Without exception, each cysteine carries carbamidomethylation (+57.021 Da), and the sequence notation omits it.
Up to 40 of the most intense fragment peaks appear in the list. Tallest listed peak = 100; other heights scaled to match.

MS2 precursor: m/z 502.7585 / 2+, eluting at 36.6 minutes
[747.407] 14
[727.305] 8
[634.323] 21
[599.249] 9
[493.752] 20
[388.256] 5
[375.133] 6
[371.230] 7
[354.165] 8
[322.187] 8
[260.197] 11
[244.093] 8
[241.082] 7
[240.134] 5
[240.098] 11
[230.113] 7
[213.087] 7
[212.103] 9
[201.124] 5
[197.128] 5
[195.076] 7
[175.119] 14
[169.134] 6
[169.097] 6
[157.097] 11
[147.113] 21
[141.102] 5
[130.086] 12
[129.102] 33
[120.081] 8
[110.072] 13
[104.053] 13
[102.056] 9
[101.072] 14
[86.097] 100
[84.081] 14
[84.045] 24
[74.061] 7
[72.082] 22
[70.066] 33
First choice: QELMDQLK (very high, 99%)
Modified residues: none
Chemical formula: C42H73N11O15S
Monoisotopic mass: 1003.5008 Da
Mass error: +1.6 ppm
Share of listed intensity explained: 69%
Bonds covered: 5 of 7
Precursor neutral mass: 1003.502 Da
Order not fixed by the main ion series: Q1-E2, M4-D5
Peak labels: 84.045 -> immonium E-H2O, 84.081 -> immonium K-NH3, 86.097 -> immonium L/I, 101.072 -> a1, 102.056 -> immonium E, 104.053 -> immonium M, 129.102 -> y1-H2O, 130.086 -> y1-NH3, 147.113 -> y1, 230.113 -> a2, 240.098 -> b2-H2O, 241.082 -> b2-NH3, 244.093 -> internal DQ, 260.197 -> y2, 354.165 -> b3-NH3, 371.230 -> y3-NH3, 375.133 -> internal MDQ, 388.256 -> y3, 493.752 -> parent-H2O++, 599.249 -> b5-H2O, 634.323 -> y5, 727.305 -> b6-H2O, 747.407 -> y6

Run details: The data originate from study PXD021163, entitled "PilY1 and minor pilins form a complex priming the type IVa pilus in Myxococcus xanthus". The sample originates from Myxococcus xanthus DK 1622. Sample conditions: strain: DK1622 derivative. Protease used: trypsin. Instrument for these spectra: Q Exactive.